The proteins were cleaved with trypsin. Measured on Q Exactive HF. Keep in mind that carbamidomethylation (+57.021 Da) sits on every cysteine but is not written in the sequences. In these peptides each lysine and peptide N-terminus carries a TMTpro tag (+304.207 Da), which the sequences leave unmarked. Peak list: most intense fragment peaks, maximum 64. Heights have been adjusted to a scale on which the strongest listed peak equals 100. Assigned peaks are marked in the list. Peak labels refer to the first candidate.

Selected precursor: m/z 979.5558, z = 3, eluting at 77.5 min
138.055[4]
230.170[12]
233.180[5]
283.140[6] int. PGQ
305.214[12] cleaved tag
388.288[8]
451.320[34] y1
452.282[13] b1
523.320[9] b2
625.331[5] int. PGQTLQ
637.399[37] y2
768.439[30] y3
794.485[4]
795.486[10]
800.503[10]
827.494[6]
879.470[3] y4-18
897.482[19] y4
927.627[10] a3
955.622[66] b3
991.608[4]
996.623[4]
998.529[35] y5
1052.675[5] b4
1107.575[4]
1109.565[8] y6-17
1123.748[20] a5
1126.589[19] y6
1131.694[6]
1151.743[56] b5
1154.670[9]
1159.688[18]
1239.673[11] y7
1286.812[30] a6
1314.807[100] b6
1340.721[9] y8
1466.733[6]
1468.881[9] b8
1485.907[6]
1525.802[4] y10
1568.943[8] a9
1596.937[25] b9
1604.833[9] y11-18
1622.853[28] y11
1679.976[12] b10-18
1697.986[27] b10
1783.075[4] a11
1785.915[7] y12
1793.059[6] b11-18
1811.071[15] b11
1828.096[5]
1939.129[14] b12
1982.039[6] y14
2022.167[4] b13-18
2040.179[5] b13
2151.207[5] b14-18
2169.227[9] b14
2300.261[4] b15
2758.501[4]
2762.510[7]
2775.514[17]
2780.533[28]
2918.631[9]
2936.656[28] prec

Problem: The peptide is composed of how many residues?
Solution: Residue count: 17.

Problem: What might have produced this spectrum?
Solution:
#1 FAKPVYPGQTLQTEMWK	high, 99%

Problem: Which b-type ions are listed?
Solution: b1, b2, b3, b4, b5, b6, b8, b9, b10, b11, b12, b13, b14 and b15.

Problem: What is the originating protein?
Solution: Peroxisomal multifunctional enzyme type 2 (Hsd17b4, P97852), residues 562 to 578.

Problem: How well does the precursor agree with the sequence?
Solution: m/z calculated: 979.5557. Resulting error: +0.1 ppm.

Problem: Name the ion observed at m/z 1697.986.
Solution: m/z 1697.986 is identified as b10, representing the first 10 residues (FAKPVYPGQT), charge 1+.